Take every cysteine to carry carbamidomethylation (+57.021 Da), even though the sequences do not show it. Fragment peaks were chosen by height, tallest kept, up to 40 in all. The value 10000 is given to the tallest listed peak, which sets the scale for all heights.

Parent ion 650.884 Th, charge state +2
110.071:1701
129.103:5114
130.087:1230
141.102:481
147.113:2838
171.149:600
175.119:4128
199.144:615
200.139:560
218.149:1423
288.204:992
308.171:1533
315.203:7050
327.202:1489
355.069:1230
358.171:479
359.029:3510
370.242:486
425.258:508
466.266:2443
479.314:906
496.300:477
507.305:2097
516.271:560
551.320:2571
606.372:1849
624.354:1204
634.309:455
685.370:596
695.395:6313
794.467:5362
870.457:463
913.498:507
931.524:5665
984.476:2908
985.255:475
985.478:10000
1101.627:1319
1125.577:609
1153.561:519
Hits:
- AKGLHVAQAHLR - 99%
Theoretical neutral mass: 1299.7524 Da
Matched intensity: 47%
Organism: Frankia alni
Neutral mass: 1299.753 Da
Peaks accounted for: [(695.40, "y(6)"), (931.52, "y(8)"), (794.47, "y(7)"), (175.12, "y(1)"), (551.32, "y(10)++"), (466.27, "y(8)++"), (507.31, "b(5)"), (606.37, "b(6)"), (110.07, "H immonium"), (308.17, "int GLH"), (1101.63, "y(10)"), (624.35, "y(5)"), (288.20, "y(2)"), (200.14, "b(2)"), (425.26, "y(3)"), (370.24, "b(4)"), (496.30, "y(4)")]

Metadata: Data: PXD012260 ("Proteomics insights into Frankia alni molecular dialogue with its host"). Species sampled: Frankia alni ACN14a. Sample details: strain: ACN14a. The proteins had been digested by trypsin. What were the spectra measured on? Q Exactive.